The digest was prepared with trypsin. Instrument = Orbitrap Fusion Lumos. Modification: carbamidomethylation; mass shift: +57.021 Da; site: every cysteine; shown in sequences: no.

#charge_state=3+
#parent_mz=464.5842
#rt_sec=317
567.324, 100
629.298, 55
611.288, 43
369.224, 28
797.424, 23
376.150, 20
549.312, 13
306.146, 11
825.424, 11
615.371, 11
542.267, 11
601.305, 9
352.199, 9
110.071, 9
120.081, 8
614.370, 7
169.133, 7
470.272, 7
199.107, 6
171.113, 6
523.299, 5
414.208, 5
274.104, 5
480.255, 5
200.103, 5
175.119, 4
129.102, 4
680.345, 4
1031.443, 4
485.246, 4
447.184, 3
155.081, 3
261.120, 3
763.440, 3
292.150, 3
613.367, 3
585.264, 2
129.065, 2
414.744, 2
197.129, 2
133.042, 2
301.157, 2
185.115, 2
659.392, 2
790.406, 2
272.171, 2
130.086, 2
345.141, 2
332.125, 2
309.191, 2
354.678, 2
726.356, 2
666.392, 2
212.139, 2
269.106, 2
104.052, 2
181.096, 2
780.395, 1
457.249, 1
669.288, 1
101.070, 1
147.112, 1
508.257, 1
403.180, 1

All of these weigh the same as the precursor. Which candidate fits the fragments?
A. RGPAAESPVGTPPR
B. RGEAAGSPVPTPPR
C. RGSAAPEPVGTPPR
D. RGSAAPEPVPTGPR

Option B: RGEAAGSPVPTPPR. Matched fragment ions of the b and y series: 5 for A, 14 for B, 6 for C and 3 for D.

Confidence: 99%
Fragment annotation: 175.12 -> y1; 272.17 -> y2; 369.22 -> y3; 185.12 -> y3^2; 470.27 -> y4; 567.32 -> y5; 666.39 -> y6; 763.44 -> y7; 414.21 -> b4; 485.25 -> b5; 542.27 -> b6; 629.30 -> b7; 726.36 -> b8; 825.42 -> b9; 352.20 -> y3-NH3; 549.31 -> y5-H2O; 611.29 -> b7-H2O; 306.15 -> b7-H2O^2; 354.68 -> b8-H2O^2; 457.25 -> a5; 601.31 -> a7; 797.42 -> a9; 101.07 -> internal AG-CO; 129.07 -> internal AG; 169.13 -> internal PV-CO; 171.11 -> internal PT-CO; 181.10 -> internal PT-H2O; 197.13 -> internal PV; 199.11 -> internal PT; 200.10 -> internal AAG